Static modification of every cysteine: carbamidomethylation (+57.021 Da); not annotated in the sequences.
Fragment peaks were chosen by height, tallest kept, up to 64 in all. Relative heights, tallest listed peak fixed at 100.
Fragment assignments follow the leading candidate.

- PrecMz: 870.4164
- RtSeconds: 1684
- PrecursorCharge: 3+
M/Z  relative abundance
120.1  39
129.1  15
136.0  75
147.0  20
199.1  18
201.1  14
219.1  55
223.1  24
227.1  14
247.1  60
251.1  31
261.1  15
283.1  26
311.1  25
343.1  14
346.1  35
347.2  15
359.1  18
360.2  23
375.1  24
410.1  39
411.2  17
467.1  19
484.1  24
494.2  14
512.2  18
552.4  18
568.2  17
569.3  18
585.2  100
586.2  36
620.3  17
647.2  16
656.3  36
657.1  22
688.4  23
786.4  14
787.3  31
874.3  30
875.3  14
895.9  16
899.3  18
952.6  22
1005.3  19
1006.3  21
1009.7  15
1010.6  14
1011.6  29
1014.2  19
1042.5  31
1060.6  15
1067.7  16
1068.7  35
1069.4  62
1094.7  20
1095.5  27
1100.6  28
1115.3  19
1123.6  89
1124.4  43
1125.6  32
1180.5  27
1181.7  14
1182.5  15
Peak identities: 147.0 y1 +K, 261.1 y2 +N, 375.1 y3 +N, 585.2 y5 +PL, 656.3 y6 +A, 787.3 y7 +M, 874.3 y8 +S, 1005.3 y9 +M, 895.9 y16^2+, 952.6 y17^2+ +L, 1123.6 y21^2+, 1180.5 y22^2+ +I, 251.1 b2 +YS, 129.1 y1-H2O, 346.1 b3-H2O, 223.1 a2, 568.2 y5-NH3 or y10^2+, 136.0 imm Y, 586.2 y5 M+1, 875.3 y8 M+1
Plausible peptides:
#1 YSIGGLDLNRGDDVEMSMAPLNNK	99%
Chemical formula: C109H177N31O39S2; Mass error: +0.5 ppm; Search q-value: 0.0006; Order taken from the database: Y1-S2, G4-D7, N9-E15, P20-L21

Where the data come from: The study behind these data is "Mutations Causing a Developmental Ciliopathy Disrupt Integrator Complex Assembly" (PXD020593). Species listed for the study: Drosophila melanogaster and Homo sapiens. Enzyme: trypsin. Acquisition instrument: Orbitrap Fusion. Fragments were measured at unit resolution, so match them within 0.5 m/z.